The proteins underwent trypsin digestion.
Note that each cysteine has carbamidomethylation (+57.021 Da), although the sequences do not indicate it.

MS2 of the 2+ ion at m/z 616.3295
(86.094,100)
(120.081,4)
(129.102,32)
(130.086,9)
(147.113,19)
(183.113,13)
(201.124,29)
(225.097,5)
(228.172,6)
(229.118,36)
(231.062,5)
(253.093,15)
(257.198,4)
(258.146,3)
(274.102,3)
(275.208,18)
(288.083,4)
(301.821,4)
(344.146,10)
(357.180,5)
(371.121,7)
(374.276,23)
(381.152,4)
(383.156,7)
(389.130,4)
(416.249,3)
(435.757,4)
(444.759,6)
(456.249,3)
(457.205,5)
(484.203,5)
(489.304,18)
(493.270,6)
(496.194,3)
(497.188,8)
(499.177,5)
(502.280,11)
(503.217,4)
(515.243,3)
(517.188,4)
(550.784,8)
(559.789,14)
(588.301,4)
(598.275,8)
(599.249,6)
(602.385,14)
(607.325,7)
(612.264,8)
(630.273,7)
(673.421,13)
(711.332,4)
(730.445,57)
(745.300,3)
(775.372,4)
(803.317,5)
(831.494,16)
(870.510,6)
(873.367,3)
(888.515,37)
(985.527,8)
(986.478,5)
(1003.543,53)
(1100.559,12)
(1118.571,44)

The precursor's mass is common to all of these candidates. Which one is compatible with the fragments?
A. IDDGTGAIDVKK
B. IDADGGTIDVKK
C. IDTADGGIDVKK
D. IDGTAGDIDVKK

(A)
For the b and y ions, the match counts are 18 for A, 11 for B, 11 for C and 12 for D.

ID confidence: confident
Peak assignments:
86.094	imm L/I
129.102	y1-H2O
130.086	y1-NH3
147.113	y1
201.124	a2
228.172	int VK
229.118	b2
231.062	int DD
257.198	y2-H2O
274.102	int DGT
275.208	y2
288.083	int DDG
344.146	b3
357.180	int GAID
374.276	y3
383.156	b4-H2O
389.130	int DDGT
416.249	y8++
435.757	y9-H2O++
444.759	y9++
484.203	b5-H2O
489.304	y4
493.270	y10-H2O++
502.280	y10++
550.784	y11-H2O++
559.789	y11++
602.385	y5
607.325	precursor-H2O++
612.264	b7-H2O
630.273	b7
673.421	y6
730.445	y7
831.494	y8
870.510	y9-H2O
888.515	y9
985.527	y10-H2O
1003.543	y10
1100.559	y11-H2O
1118.571	y11